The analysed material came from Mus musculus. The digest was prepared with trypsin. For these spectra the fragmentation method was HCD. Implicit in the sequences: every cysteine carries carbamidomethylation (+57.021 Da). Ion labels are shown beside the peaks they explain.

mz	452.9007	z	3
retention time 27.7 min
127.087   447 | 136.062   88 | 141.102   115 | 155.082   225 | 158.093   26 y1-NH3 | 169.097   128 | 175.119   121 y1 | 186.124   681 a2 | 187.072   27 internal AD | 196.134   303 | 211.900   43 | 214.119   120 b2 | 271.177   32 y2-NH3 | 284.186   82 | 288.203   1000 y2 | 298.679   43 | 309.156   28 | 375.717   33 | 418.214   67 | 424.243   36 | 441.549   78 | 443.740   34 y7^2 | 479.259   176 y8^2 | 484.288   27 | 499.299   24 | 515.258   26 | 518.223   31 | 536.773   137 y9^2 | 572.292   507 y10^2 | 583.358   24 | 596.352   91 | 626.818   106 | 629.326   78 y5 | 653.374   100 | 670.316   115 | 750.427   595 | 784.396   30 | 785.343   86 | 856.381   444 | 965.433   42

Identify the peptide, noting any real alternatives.
NVADATRPEDLR
P(correct): 0.99
Apparently also in the isolation window: GPPGPPGGLR, charge 2, m/z 452.75; its peaks: b2 155.082, b4 309.156, y5 499.299, y6 596.352, y7 653.374, y8 750.427